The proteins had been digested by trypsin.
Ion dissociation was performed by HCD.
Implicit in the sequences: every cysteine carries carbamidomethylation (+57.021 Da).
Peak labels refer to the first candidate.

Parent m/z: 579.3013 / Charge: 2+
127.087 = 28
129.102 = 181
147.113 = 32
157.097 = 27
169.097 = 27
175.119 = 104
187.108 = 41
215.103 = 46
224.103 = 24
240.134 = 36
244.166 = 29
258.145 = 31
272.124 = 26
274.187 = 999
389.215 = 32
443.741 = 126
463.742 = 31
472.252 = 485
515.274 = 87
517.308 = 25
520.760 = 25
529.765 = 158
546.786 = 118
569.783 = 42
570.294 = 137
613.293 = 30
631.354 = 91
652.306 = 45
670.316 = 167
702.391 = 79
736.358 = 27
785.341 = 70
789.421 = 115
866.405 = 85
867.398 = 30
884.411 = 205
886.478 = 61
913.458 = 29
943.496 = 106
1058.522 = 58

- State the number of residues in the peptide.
  Number of residues: 11.

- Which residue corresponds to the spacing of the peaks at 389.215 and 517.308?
  Gap of 128.093 observed, consistent with residue mass 128.095 for lysine (K).

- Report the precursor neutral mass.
  1156.588 Da [(m/z − 1.00728) × 2].

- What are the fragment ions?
  y(1) +R 175.119
y(2) +V 274.187
y(3) +D 389.215
y(4) +K 517.308
y(5) +N 631.354
y(6) +A 702.391
y(7) +S 789.421
y(8) +P 886.478
y(8)++ 443.741
y(9) +G 943.496
y(9)++ 472.252
y(10) +D 1058.522
y(10)++ 529.765
b(2) +VD 215.103
b(3) +G 272.124
b(9) 884.411
y(9)-NH3++ 463.742
y(10)-H2O++ 520.760
b(9)-H2O 866.405
a(2) 187.108
precursor-H2O++ 570.294
int(PSANKD) 613.293

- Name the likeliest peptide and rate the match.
  VDGPSANKDVR (very strong)

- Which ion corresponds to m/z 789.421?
  That's y(7) at m/z 789.421, in other words the last 7 residues (SANKDVR), charge 1+.

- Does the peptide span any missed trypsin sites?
  1 missed, following K8.

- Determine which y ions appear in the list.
  y1, y2, y3, y4, y5, y6, y7, y8, y9 and y10.

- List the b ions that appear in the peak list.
  b2, b3 and b9.